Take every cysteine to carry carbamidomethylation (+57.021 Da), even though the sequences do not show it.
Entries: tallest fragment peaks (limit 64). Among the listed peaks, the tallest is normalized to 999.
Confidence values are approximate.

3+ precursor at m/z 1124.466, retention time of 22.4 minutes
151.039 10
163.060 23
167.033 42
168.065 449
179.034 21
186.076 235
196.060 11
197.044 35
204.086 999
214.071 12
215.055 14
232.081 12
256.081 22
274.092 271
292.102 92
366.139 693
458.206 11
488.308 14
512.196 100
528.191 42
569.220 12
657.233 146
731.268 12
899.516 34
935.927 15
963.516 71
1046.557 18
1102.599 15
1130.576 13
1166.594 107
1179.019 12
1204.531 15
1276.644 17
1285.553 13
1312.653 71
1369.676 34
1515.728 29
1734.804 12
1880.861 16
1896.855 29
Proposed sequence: unidentified
Neutral mass: 3370.376 Da

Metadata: The proteins had been digested by trypsin. Peptide fragmentation: HCD.